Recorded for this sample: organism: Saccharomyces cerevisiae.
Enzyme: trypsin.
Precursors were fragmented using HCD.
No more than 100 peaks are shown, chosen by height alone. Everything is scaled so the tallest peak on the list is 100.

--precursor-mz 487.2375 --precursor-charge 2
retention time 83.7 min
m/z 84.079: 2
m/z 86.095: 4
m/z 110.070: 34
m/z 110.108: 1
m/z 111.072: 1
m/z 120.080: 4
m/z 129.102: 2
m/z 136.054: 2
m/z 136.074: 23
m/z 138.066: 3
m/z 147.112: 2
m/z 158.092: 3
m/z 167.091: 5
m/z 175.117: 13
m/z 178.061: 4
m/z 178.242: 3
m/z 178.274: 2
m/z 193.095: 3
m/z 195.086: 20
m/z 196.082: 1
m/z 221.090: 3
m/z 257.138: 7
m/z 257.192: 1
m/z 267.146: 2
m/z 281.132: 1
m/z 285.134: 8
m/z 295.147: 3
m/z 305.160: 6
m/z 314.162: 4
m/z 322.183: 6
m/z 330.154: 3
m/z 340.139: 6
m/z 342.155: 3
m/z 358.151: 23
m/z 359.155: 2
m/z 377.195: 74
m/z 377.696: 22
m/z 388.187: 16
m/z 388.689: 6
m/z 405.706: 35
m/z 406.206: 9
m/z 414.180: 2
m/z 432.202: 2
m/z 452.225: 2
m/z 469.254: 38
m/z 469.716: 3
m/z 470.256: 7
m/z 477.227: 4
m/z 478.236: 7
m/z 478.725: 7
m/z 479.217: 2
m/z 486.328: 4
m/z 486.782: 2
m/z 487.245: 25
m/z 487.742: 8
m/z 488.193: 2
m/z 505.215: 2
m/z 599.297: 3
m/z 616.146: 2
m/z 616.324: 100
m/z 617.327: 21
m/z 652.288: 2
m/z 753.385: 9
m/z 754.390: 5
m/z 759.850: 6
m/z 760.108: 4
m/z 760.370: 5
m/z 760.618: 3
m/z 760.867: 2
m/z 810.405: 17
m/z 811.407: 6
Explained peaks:
  616.32 y4
  377.20 y5^2+
  469.25 y3
  405.71 y6^2+
  110.07 immonium H
  136.07 immonium Y
  358.15 b3
  377.70 y5^2+ isotope
  617.33 y4 isotope
  195.09 int(GH)
  810.41 y6
  175.12 y1
  753.39 y5
  406.21 y6^2+ isotope
  285.13 int(HF)
  478.73 p-NH3^2+
  478.24 p-H2O^2+
  470.26 y3 isotope
  257.14 int(HF-CO)
  340.14 b3-H2O
  305.16 y2-NH3
  322.18 y2
  811.41 y6 isotope
  167.09 int(GH-CO)
  754.39 y5 isotope
  120.08 immonium F
  477.23 a4
  158.09 y1-NH3
  330.15 a3
  295.15 int(FF)
  599.30 y4-NH3
  193.10 a2
  342.16 int(GHF)
  221.09 b2
  505.22 b4
  452.23 y3-NH3
  359.16 b3 isotope
  432.20 int(HFF)
  652.29 b5
  111.07 immonium H isotope
Possible identities:
- YGHFFFR (99%)
Theoretical neutral mass: 972.4606 Da | Cleavages seen: 6 of 6 | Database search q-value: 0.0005 | Observed mass: 972.460 Da | Order not shown by the fragments: none